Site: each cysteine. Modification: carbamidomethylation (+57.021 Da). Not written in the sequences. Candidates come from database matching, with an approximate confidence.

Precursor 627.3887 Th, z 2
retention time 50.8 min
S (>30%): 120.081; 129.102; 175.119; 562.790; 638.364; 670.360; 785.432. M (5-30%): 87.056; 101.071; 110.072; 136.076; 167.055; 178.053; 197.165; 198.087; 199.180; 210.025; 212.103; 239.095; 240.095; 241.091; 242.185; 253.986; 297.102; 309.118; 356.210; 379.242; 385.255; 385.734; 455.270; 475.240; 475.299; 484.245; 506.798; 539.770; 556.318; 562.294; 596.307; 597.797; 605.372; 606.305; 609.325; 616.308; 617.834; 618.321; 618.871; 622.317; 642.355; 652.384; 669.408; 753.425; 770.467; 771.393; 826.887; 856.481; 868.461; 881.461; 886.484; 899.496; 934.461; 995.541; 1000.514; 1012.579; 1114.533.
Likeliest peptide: KIIETPGIRAR, 99%
Modifications: none | Formula: C55H100N18O15 | Precursor error: +1.0 ppm | Intensity explained: 18% | Observed mass: 1252.763 Da
Labelled peaks: y1 175.119; y9^2 506.798; precursor-17^2 618.871; y6 669.408; y9 1012.579; y7^2 385.734; y6-17 652.384; y8 899.496; b2 242.185; y7 770.467; y9-17 995.541; y7-17 753.425

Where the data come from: Organisms in this study: Homo sapiens and Mus musculus. Proteins were subjected to digestion with trypsin. For these measurements the instrument was Q Exactive.